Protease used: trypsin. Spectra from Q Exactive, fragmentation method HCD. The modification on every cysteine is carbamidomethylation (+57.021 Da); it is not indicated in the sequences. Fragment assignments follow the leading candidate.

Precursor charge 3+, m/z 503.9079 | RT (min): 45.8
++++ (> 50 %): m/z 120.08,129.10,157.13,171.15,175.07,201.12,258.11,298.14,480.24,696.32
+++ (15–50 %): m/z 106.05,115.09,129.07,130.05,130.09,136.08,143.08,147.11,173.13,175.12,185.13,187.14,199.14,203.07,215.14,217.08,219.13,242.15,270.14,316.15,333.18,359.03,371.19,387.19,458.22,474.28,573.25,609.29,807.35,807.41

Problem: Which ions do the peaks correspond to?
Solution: 147.11 y1 +K | 333.18 y3 +GE | 480.24 y4 +F | 609.29 y5 +E | 696.32 y6 +S | 203.07 b2 +DS | 316.15 b3 +L | 387.19 b4 +A | 458.22 b5 +A | 573.25 b6 +D | 129.10 y1-H2O | 130.09 y1-NH3 | 807.35 y7-NH3 | 298.14 b3-H2O | 175.07 a2 | 115.09 AA-CO internal | 143.08 AA internal | 157.13 LA-CO internal | 173.13 SL-CO internal | 185.13 LA internal | 201.12 SL internal | 217.08 SE internal | 242.15 LQ internal | 258.11 AAD internal | 371.19 LAAD internal | 120.08 imm. F

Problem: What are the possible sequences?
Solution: DSLAADLQSEFGEK
Estimated confidence: high

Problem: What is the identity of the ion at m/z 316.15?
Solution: The ion b3 accounts for m/z 316.15: the first 3 residues (DSL), charge 1+.